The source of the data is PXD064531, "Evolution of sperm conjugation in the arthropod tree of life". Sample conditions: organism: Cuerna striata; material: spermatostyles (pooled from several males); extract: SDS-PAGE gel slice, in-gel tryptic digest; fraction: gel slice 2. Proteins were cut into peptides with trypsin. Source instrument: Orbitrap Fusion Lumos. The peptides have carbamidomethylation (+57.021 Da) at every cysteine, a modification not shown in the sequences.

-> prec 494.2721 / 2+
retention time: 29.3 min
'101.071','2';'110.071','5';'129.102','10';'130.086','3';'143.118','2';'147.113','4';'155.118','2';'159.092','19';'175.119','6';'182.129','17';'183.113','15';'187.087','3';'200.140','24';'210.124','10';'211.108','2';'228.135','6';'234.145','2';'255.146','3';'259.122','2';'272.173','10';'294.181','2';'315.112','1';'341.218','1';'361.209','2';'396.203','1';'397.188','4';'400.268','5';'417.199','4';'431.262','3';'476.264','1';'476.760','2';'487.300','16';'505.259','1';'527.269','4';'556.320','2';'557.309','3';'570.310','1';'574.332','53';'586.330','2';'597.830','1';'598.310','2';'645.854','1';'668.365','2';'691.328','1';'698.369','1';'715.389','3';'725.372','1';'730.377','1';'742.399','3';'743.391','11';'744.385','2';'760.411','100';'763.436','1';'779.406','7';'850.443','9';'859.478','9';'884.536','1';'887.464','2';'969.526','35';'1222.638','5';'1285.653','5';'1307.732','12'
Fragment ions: 175.119 (y_1 +R), 272.173 (y_2 +P), 400.268 (y_3 +K), 487.300 (y_4 +S), 574.332 (y_5 +S), 760.411 (y_6 +W), 859.478 (y_7 +V), 228.135 (b_2 +QV), 255.146 (y_2-17), 556.320 (y_5-18), 557.309 (y_5-17), 742.399 (y_6-18), 743.391 (y_6-17), 210.124 (b_2-18), 211.108 (b_2-17), 396.203 (b_3-18), 397.188 (b_3-17), 698.369 (b_6-18), 101.071 (a_1), 200.140 (a_2), 159.092 (immonium W)
Proposed peptides:
* QVWSSKPR (confidence 99%)
Elemental formula: C44H70N14O12 | Calculated mass: 986.5298 Da | Precursor error: -0.1 ppm | Explained intensity: 61% | Bond coverage: 7 of 7 | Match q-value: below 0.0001 | Residues the ladder does not order: none